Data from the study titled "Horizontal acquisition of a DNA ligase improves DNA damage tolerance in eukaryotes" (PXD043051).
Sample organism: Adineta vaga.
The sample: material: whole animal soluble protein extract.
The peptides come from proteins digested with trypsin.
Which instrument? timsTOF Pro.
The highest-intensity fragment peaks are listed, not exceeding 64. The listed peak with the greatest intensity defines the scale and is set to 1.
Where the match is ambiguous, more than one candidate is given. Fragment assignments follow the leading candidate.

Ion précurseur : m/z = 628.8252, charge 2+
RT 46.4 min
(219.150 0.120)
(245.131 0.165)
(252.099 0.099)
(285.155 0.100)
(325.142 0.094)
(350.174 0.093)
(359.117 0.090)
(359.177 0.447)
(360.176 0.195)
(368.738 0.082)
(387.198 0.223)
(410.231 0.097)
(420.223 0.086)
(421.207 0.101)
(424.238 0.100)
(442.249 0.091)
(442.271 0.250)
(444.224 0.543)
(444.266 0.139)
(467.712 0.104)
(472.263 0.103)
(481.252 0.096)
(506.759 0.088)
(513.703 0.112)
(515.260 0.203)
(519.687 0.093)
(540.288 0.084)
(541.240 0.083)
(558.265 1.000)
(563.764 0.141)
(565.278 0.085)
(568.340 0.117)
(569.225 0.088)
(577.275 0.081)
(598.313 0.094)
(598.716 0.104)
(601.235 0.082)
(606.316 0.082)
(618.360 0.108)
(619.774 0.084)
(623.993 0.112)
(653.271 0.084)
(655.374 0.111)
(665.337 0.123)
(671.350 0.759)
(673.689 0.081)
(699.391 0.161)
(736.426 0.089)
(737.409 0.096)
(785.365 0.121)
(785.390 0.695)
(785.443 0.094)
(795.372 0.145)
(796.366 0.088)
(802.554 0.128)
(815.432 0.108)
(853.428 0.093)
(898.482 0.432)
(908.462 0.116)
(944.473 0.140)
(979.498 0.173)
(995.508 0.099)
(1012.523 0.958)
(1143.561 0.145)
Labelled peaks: 387.198: y3 +PDR, 444.224: y4 +G, 558.265: y5 +N, 671.350: y6 +I, 785.390: y7 +N, 898.482: y8 +L, 1012.523: y9 +N, 506.759: y9 2+, 1143.561: y10 +M, 245.131: b2 +LM, 359.177: b3 +N, 472.263: b4 +L, 699.391: b6 +NI, 541.240: y5-NH3, 995.508: y9-NH3, 563.764: y10-NH3 2+, 853.428: b8-NH3, 444.266: a4, 285.155: int ING
Shortlist:
- LMNLNINGPDR (confident)
Modifications: none
Error: +1.2 ppm
Precursor neutral mass: 1255.636 Da